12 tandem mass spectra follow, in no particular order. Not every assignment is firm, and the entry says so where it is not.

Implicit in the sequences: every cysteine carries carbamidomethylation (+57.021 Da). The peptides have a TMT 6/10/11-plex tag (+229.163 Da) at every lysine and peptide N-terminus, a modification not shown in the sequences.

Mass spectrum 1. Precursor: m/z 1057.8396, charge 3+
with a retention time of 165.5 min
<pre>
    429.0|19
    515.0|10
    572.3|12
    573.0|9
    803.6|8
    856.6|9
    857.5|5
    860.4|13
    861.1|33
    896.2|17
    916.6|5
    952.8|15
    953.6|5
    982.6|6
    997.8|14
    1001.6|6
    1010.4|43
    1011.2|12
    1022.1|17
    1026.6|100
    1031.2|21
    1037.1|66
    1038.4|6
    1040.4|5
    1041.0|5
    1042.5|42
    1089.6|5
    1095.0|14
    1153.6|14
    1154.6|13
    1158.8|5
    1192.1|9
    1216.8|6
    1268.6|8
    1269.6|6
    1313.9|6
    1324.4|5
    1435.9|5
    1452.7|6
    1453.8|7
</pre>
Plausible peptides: {"RLLEDGDDFSLNDALDSSNSM(ox)QTVQR": "90%"}
Interpreted peaks: b5^2+ at 429.0, b7^2+ at 515.0, b8^2+ at 572.3, b5 at 856.6, b5 13C at 857.5, b13^2+ at 860.4, b14^2+ at 896.2, b15^2+ at 952.8, b16^2+ at 1010.4, y10 at 1153.6, y10 13C at 1154.6, y21^2+ at 1158.8, y11 at 1268.6, y11 13C at 1269.6, y13 at 1452.7, y13 13C at 1453.8

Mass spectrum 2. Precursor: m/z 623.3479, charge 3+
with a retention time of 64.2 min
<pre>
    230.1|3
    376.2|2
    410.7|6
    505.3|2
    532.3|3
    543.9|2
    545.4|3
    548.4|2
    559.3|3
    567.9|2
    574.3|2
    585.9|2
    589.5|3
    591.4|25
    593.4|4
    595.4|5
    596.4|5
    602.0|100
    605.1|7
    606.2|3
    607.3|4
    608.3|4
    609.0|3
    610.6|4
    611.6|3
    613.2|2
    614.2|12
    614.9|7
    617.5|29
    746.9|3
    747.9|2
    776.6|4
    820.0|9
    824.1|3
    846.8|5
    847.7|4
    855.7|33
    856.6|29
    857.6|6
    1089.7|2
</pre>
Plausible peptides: {"SSTDANNESKK": "99%"}
Interpreted peaks: b3 at 505.3, y5^2+ at 532.3, b9-H2O^2+ at 559.3, y6^2+ at 589.5, precursor-H2O^3+ at 617.5, b10^2+ at 746.9, y10^2+ at 776.6

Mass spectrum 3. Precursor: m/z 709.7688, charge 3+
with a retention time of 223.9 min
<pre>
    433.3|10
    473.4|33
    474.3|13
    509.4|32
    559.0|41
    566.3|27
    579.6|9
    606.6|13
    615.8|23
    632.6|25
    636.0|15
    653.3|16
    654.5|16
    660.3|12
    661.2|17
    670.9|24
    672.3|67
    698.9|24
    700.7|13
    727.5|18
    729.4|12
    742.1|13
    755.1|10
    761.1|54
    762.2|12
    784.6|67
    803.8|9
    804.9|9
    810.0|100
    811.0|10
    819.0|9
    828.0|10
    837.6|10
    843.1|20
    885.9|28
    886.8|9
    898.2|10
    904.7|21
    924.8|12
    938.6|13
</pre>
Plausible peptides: {"FREILQDVLPTLPK": "90%"}
Interpreted peaks: y2 at 473.4, y2 13C at 474.3, b7^2+ at 566.3, b8^2+ at 615.8, b9^2+ at 672.3, y5 at 784.6, b12^2+ at 828.0

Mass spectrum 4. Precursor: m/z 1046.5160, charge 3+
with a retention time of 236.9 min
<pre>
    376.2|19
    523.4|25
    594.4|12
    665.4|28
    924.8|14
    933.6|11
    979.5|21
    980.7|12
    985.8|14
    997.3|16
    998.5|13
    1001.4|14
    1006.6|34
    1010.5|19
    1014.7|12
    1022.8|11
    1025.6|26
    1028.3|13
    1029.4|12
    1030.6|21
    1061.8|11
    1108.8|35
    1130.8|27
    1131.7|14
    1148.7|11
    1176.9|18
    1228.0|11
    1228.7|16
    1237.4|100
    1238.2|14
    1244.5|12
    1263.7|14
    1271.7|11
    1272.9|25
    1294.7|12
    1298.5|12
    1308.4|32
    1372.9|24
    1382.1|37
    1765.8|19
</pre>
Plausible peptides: {"TSWDFIEGEADDGITYSENIAAFK": "90%"}
Interpreted peaks: y1 at 376.2, y2 at 523.4, y3 at 594.4, y4 at 665.4, b6 at 979.5, b16-H2O^2+ or y17-H2O^2+ at 1006.6, y8 at 1108.8, b20-H2O^2+ at 1228.0, b20^2+ at 1237.4, b21-H2O^2+ at 1263.7, y9 at 1271.7, b21^2+ at 1272.9, b9 at 1294.7, b22^2+ at 1308.4, y10 or b23-H2O^2+ at 1372.9, b23^2+ at 1382.1, b14 at 1765.8

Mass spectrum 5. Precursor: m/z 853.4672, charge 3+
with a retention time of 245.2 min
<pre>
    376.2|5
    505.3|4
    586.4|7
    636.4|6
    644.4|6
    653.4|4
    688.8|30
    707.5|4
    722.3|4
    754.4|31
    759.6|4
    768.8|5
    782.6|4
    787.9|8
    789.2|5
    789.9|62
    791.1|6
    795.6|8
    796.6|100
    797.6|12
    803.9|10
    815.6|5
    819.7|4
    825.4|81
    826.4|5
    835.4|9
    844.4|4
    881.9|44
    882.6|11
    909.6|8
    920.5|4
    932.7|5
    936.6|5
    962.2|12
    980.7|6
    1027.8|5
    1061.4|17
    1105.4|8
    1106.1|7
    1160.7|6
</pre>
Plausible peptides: {"GTDECAIESIAMAAIPIPKL": "90%"}
Interpreted peaks: y3 at 586.4, b10-H2O^2+ at 644.4, b10^2+ at 653.4, b11^2+ at 688.8, b12^2+ at 754.4, b13^2+ at 789.9, y5 at 796.6, y5 13C at 797.6, b14^2+ at 825.4, a6 at 835.4, b15^2+ at 881.9, y6 at 909.6, y7 at 980.7, b8 at 1105.4

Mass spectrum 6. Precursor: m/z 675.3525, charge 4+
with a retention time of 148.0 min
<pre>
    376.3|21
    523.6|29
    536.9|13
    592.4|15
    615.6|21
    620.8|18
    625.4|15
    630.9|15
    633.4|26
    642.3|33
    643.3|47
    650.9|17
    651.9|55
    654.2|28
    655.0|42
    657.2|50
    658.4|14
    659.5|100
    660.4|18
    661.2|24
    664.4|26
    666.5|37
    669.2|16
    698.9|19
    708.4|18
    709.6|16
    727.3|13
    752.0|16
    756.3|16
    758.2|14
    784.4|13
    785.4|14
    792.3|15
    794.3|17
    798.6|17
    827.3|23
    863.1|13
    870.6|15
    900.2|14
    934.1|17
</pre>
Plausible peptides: {"DNPLVNYTHLPTEIM(ox)DHSK": "90%"}
Interpreted peaks: y1 at 376.3, b9^2+ at 642.3, y9^2+ at 651.9, b4 at 669.2, b10^2+ at 698.9, y10^2+ at 708.4, y12^2+ at 827.3

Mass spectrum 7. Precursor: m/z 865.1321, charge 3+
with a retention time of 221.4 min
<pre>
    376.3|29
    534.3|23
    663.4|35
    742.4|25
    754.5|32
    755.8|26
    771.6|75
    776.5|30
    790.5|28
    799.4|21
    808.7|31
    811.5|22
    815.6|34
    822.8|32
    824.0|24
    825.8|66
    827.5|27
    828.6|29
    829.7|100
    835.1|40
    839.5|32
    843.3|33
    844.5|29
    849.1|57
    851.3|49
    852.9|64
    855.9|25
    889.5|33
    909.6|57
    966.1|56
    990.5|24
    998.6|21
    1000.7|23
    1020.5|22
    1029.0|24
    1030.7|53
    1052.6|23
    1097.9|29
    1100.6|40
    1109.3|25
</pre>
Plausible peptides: {"AGTLIMALHDSSDYLLESAK": "90%"}
Interpreted peaks: y1 at 376.3, y3 at 534.3, y4 at 663.4, b13^2+ at 771.6, y5 at 776.5, b14^2+ at 852.9, y6 or y14^2+ at 889.5, b15^2+ at 909.6, b16^2+ at 966.1, b8 at 1000.7, b17^2+ at 1030.7, y7 at 1052.6

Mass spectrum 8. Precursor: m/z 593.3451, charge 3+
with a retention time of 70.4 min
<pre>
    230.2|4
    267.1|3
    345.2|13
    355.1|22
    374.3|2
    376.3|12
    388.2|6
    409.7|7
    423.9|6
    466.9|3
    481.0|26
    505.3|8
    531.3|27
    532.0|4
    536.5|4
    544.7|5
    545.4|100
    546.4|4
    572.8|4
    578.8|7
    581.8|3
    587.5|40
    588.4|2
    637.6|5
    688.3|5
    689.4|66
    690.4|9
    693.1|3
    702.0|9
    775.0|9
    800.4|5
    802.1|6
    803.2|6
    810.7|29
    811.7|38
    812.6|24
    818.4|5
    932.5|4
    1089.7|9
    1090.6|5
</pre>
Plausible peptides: {"KTSANEPSEK": "99%"}
Interpreted peaks: y4^2+ or b2^2+ at 345.2, y1 at 376.3, b3^2+ at 388.2, y5^2+ at 409.7, b4^2+ at 423.9, y6^2+ at 466.9, b5^2+ at 481.0, y2 at 505.3, b6^2+ at 545.4, b8^2+ at 637.6, y4 at 689.4, y4 13C at 690.4, b9-H2O^2+ at 693.1, b9^2+ at 702.0, y5-H2O at 800.4, y5 at 818.4, y6 at 932.5, b6 at 1089.7

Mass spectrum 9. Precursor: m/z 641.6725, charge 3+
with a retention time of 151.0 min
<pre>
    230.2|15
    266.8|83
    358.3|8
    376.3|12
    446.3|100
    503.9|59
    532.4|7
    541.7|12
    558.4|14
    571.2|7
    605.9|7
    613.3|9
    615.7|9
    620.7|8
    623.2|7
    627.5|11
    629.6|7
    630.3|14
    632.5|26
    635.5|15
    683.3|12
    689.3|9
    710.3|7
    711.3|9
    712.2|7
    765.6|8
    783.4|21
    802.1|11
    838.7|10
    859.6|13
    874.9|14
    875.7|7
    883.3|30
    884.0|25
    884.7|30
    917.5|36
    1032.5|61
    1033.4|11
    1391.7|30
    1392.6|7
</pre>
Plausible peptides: {"QAEMLDDLMDKR": "99%"}
Interpreted peaks: y2^2+ at 266.8, b1 at 358.3, y5^2+ at 446.3, y6^2+ at 503.9, y2 at 532.4, b3 at 558.4, y9^2+ at 683.3, b4 at 689.3, y11^2+ at 783.4, b11^2+ at 874.9, b6 at 917.5, b7 at 1032.5, b7 13C at 1033.4, b10 at 1391.7, b10 13C at 1392.6

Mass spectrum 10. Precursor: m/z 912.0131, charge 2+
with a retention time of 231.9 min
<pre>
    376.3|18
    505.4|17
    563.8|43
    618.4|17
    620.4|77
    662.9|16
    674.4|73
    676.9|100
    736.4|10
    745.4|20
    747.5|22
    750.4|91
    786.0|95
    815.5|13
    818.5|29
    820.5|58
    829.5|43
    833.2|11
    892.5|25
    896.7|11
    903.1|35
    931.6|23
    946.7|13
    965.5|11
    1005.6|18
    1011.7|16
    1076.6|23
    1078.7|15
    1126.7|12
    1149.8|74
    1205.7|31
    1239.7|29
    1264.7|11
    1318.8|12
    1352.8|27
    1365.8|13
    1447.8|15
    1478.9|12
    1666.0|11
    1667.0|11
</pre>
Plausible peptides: {"DLTDAFLAEIEK": "99%"}
Interpreted peaks: y1 at 376.3, y2 at 505.4, y3 at 618.4, b4 at 674.4, b5 at 745.4, y4 at 747.5, y5 at 818.5, b6 at 892.5, precursor-H2O^2+ at 903.1, y6 at 931.6, b7 at 1005.6, b8 at 1076.6, y7 at 1078.7, y8 at 1149.8, b9 at 1205.7, y9 at 1264.7, b10 at 1318.8, y10 at 1365.8, b11 at 1447.8, y11 at 1478.9

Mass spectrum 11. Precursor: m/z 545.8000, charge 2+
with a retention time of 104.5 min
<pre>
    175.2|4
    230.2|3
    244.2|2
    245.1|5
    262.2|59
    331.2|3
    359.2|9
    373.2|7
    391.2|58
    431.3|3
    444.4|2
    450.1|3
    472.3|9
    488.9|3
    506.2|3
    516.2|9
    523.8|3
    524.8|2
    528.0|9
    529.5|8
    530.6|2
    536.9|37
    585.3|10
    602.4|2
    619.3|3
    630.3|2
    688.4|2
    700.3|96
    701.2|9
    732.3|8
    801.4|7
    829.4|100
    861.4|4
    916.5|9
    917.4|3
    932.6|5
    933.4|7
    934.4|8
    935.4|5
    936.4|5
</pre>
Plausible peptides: {"ELLDESR": "65%", "EILDESR": "30%"}
Leucine and isoleucine cannot be told apart here.
Interpreted peaks under the best match: y1 at 175.2, y2-H2O at 244.2, y2-NH3 at 245.1, y2 at 262.2, a1 at 331.2, b1 at 359.2, y3-H2O at 373.2, y3 at 391.2, a2 at 444.4, b2 at 472.3, y4 at 506.2, precursor-H2O^2+ at 536.9, b3 at 585.3, y5 at 619.3, b4 at 700.3, b4 13C at 701.2, y6 at 732.3, a5 at 801.4, b5 at 829.4, b6 at 916.5, b6 13C at 917.4

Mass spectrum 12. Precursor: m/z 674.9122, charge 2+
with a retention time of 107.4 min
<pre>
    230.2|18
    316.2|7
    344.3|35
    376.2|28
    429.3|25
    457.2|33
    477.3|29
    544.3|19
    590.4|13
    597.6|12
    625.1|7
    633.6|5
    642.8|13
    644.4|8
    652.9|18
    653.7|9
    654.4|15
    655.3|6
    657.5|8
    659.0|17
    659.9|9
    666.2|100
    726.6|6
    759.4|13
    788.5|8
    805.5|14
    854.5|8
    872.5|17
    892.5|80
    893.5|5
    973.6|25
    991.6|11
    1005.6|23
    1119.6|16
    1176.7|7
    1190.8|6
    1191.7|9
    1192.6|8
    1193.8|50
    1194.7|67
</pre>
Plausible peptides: {"NISQSLTK": "99%"}
Interpreted peaks: a1 at 316.2, b1 at 344.3, y1 at 376.2, a2 at 429.3, b2 at 457.2, y2 at 477.3, b3 at 544.3, y3 at 590.4, a4 at 644.4, b4-H2O at 654.4, precursor-H2O^2+ at 666.2, b5 at 759.4, y5-NH3 at 788.5, y5 at 805.5, b6-H2O at 854.5, b6 at 872.5, y6 at 892.5, y6 13C at 893.5, b7 at 973.6, y7 at 1005.6

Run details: The origin of the sample is Rattus norvegicus. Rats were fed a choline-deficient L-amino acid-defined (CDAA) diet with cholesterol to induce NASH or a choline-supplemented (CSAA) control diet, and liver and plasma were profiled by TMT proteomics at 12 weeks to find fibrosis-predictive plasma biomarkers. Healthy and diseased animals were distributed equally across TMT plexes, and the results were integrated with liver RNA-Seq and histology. Experimental condition: strain: Han Wistar (RjHan:WI); time: 12 weeks on diet; diet: CDAA and CSAA animals mixed in one TMT plex. Digested with trypsin. Mass spectrometer: Orbitrap Fusion Lumos. Fragmentation method: CID. MS2 resolution: low (0.5 m/z tolerance).